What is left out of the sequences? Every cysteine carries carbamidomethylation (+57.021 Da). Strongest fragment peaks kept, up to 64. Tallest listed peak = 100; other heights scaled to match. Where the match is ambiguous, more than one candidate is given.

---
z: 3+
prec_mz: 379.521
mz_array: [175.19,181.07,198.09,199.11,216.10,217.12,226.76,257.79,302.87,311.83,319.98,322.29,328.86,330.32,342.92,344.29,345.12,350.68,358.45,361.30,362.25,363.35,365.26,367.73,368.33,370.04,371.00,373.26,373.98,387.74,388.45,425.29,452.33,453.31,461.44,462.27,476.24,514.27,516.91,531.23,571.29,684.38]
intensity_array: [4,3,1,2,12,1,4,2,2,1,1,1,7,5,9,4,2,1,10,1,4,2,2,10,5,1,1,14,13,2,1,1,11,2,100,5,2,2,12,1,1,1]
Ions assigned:
175.19	y1 +R
330.32	y5++
461.44	y7++ +FD
216.10	b2 +SQ
452.33	y7-H2O++
199.11	b2-NH3
First choice: SQFDSFHLR
ID confidence: confident, 99%
Modified residues: none | Molecular formula: C51H73N15O15 | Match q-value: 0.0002 | Residues the ladder does not order: S1-Q2, F3-D4, S5-L8

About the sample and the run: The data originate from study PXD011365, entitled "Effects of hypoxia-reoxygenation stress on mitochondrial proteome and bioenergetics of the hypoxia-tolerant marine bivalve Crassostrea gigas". Sample organism: Magallana gigas. The sample: material: gill mitochondria; extract: phosphoprotein-enriched mitochondrial proteins. Peptides were produced with trypsin as the protease. Fragment tolerance: 0.5 m/z.